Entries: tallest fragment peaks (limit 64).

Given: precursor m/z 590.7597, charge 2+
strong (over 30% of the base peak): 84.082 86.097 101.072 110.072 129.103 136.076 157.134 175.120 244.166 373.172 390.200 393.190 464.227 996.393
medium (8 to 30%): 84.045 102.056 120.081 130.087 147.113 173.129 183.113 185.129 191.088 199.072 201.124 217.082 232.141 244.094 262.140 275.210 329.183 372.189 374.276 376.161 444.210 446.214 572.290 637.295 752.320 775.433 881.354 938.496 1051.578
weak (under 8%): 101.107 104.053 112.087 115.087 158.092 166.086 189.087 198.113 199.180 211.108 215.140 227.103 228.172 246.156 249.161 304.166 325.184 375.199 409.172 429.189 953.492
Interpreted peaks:
175.120,y1+ +R
246.156,y2+ +A
375.199,y3+ +E
637.295,y5+ +FD
752.320,y6+ +D
996.393,y8+ +DE
185.129,b2+ +AL
158.092,y1-NH3+
157.134,a2+
84.045,Imm-E-H2O
86.097,Imm-L/I
102.056,Imm-E
112.087,Imm-R-NH3
120.081,Imm-F
Sequences that fit:
1. ALDEDFDEAR (99%)
Modified residues: none; Mass error: +0.4 ppm; Matched intensity: 24%; Bonds covered: 6 of 9; Residues the ladder does not order: A1-L2, D3-E4, F6-D7

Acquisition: Biological source: Streptomyces rimosus subsp. rimosus. Sample details: material: cells. The sample was digested using trypsin. Spectra from Q Exactive HF. The software merged each recognised isotope cluster into one peak at charge 1.